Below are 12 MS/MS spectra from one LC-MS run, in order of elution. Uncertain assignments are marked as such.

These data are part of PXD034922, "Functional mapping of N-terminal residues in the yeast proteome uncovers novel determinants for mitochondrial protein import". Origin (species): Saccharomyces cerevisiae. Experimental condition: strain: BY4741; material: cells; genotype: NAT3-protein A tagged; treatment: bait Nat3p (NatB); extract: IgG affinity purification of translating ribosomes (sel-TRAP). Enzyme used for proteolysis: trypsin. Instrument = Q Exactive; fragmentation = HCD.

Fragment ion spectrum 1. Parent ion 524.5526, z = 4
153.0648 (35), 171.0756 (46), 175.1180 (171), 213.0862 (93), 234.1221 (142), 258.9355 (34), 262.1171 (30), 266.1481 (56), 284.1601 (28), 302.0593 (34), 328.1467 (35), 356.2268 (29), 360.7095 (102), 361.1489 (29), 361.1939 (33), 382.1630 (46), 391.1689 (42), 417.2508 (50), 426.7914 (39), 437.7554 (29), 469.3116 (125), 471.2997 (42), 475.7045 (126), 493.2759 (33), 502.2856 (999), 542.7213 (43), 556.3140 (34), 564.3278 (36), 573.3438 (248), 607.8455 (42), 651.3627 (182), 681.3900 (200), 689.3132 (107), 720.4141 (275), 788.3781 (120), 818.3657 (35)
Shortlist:
#1 KNILPDLSSNALETKPARK, 90%
Monoisotopic mass: 2094.1797 Da
Annotation: b3 356.2268 | b4 469.3116 | y4 471.2997 | y10 2+ 564.3278 | y11 2+ 607.8455 | y12 2+ 651.3627 | b6 681.3900

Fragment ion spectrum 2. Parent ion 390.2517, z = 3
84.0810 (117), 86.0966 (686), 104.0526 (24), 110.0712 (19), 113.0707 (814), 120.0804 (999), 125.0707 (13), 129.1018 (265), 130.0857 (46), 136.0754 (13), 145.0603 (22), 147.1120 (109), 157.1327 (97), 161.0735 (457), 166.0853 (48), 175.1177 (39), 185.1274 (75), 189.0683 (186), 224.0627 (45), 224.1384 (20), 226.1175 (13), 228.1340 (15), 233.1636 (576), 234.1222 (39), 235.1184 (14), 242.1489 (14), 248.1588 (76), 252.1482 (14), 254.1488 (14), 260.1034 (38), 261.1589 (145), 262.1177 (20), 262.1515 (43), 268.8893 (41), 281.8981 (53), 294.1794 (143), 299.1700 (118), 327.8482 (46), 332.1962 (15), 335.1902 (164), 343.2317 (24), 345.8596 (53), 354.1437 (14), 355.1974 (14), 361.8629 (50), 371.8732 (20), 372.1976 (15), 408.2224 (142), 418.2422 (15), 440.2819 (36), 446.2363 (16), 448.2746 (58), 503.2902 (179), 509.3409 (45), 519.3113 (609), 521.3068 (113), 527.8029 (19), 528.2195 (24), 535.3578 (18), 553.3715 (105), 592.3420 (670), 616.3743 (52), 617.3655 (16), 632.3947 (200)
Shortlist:
#1 KTIPLILQSR, 90%
Monoisotopic mass: 1167.7339 Da
Annotation: imm(K-NH3) 84.0810 | imm(L/I) 86.0966 | y1 175.1177 | y4 2+ 252.1482 | y2 262.1515 | b3 343.2317 | y3-H2O 372.1976 | b4 440.2819 | y4 503.2902 | b5-H2O 535.3578 | b5 553.3715 | y5 616.3743
Likely interfering peptide: GMAINFK/2 at m/z 390.71, with y1 147.1120 | b2 189.0683 | b3 260.1034 | y2 294.1794 | y3 408.2224 | y4 521.3068 | y5 592.3420

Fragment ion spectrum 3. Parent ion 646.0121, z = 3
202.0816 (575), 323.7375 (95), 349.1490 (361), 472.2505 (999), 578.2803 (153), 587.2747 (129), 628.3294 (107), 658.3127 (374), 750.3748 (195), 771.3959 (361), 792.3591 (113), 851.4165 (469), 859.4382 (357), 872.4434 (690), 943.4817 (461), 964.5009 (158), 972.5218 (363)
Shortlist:
#1 RNYPQSILLTTATQSSR, 90%
Monoisotopic mass: 1935.0174 Da
Annotation: y7 750.3748 | y8 851.4165 | b7 859.4382 | b16-H2O 2+ 872.4434 | y9 964.5009 | b8 972.5218

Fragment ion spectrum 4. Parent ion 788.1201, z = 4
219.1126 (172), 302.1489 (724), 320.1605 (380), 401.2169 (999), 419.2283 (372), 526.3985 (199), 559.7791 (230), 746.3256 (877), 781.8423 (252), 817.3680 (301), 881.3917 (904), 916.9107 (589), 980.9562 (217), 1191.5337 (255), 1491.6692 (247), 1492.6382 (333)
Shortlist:
#1 FATVPTGGASSAAAGAAGAAAGGDAAEEEKEEEAK, 90%
Monoisotopic mass: 3148.4433 Da
Annotation: b2 219.1126 | b3-H2O 302.1489 | b3 320.1605 | b4-H2O 401.2169 | b4 419.2283 | y14 2+ 746.3256 | y15 2+ 781.8423 | y16 2+ 817.3680 | y18 2+ 881.3917 | y19 2+ 916.9107 | y10 1191.5337

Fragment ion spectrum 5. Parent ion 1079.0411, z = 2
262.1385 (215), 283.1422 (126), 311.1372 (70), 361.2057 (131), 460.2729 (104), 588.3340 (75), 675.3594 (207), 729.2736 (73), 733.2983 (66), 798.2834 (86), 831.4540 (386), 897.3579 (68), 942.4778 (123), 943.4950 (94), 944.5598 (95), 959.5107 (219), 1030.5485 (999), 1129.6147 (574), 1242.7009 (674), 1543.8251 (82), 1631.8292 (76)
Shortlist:
#1 YFSESDSVLVAQGVSGAVVDK, 99%
Monoisotopic mass: 2156.0637 Da
Annotation: y2 262.1385 | a2 283.1422 | b2 311.1372 | y3 361.2057 | y4 460.2729 | y6 588.3340 | y7 675.3594 | b6 729.2736 | b7-H2O 798.2834 | y9 831.4540 | b8-H2O 897.3579 | y10-NH3 942.4778 | y10 959.5107 | y11 1030.5485 | y12 1129.6147 | y13 1242.7009 | y16 1543.8251

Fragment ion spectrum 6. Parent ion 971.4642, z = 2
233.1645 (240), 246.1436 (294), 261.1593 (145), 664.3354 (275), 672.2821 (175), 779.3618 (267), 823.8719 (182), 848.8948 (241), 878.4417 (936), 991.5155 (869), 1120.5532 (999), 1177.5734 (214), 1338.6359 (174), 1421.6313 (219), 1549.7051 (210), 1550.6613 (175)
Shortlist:
#1 WIDYMQNLLEVSSTDK, 35%
#2 other, 65%
Annotation: y8 878.4417 | y9 991.5155 | b9 1177.5734

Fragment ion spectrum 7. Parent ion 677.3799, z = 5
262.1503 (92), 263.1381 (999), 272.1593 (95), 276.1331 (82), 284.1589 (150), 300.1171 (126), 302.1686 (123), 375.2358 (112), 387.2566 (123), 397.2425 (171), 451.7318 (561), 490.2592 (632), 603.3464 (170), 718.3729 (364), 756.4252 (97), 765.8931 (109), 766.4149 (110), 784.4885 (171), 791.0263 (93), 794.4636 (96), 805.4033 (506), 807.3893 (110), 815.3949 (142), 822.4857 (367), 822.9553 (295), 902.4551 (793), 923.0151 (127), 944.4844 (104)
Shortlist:
#1 QFVESEKLPVIKPLPLHLESPVPSDIDISR, 90%
Monoisotopic mass: 3381.8548 Da
Annotation: y2 262.1503 | b2 276.1331 | int SPV 284.1589 | int PSD 300.1171 | y3 375.2358 | y8 2+ 451.7318 | y4 490.2592 | y5 603.3464 | y6 718.3729 | y7 805.4033 | y8 902.4551

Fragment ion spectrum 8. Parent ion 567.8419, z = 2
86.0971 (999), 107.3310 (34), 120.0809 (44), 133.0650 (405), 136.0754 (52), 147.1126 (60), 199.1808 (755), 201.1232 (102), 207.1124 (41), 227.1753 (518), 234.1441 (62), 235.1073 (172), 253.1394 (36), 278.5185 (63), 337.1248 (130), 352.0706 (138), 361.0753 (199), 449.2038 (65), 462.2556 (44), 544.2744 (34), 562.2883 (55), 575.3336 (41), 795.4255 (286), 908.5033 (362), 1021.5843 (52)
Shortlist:
#1 LLLGYLDISK, 99%
Monoisotopic mass: 1133.6696 Da
Annotation: imm(L/I) 86.0971 | imm(Y) 136.0754 | y1 147.1126 | a2 199.1808 | int IS 201.1232 | b2 227.1753 | y2 234.1441 | int GYLD 449.2038 | y4 462.2556 | y5 575.3336 | y7 795.4255 | y8 908.5033 | y9 1021.5843

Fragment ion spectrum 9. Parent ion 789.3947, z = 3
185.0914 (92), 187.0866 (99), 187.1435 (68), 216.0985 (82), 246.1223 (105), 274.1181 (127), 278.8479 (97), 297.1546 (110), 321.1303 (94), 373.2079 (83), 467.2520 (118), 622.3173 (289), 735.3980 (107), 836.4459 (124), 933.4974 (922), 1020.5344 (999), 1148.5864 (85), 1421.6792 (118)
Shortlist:
#1 TSPSPAQLYSWQSPTLSFSGPK, 90%
Monoisotopic mass: 2365.1590 Da
Annotation: int SP 185.0914 | int QS 216.0985 | int SW-CO 246.1223 | int SW 274.1181 | int PAQ 297.1546 | y9 2+ 467.2520 | y6 622.3173 | y7 735.3980 | y8 836.4459 | y9 933.4974 | y10 1020.5344 | y11 1148.5864

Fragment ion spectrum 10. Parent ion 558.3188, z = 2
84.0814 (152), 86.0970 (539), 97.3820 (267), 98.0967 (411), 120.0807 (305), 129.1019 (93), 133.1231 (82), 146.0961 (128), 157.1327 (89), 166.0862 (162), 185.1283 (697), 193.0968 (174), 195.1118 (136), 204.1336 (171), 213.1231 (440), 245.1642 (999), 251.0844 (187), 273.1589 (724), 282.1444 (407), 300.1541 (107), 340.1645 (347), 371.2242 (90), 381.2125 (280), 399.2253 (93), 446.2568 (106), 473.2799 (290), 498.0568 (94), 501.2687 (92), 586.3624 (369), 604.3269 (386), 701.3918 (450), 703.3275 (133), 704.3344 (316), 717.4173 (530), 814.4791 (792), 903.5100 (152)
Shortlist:
#1 VIDALQLTDK, 45%
#2 other, 55%
Annotation: imm(K-NH3) 84.0814 | imm(L/I) 86.0970 | y1-H2O 129.1019 | b4-H2O 381.2125 | b4 399.2253 | y5 604.3269 | y6 717.4173

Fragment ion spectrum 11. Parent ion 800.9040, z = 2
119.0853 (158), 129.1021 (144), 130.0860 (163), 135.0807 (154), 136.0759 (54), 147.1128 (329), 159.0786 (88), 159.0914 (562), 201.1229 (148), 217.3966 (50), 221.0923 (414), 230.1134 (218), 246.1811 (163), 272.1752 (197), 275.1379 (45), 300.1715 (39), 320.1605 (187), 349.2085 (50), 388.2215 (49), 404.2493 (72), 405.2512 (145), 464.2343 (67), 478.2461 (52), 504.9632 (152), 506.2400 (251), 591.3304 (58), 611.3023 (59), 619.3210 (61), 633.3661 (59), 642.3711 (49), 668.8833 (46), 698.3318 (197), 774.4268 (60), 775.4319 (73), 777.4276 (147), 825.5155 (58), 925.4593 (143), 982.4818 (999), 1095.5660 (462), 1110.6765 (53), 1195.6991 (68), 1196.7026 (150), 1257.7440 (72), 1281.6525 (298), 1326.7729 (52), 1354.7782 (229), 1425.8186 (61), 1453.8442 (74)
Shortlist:
#1 YGVWIGNLSFDTTK, 99%
Monoisotopic mass: 1599.7933 Da
Annotation: y1-H2O 129.1021 | y1-NH3 130.0860 | imm(Y) 136.0759 | y1 147.1128 | imm(W) 159.0914 | int LS 201.1229 | b2 221.0923 | int WI-CO 272.1752 | int WI 300.1715 | b3 320.1605 | y3 349.2085 | y4 464.2343 | a4 478.2461 | b4 506.2400 | a5 591.3304 | y5 611.3023 | b5 619.3210 | y6 698.3318 | y8 925.4593 | y9 982.4818 | y10 1095.5660 | y11 1281.6525

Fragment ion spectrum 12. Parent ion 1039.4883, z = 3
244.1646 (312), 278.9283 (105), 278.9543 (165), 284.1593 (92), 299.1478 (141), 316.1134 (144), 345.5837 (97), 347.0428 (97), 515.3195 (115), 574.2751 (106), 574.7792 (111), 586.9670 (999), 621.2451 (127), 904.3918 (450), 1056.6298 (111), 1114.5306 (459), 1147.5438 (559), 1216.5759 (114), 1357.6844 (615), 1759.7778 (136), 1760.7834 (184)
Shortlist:
#1 DEAFFENHIINNWEPLPDSTTSSLDPK, 60%
#2 other, 40%
Annotation: y2 244.1646 | b3 316.1134 | y11 2+ 574.2751 | y11 2+ isotope 574.7792 | y11 1147.5438 | b10 1216.5759 | y13 1357.6844 | b14 1759.7778 | b14 isotope 1760.7834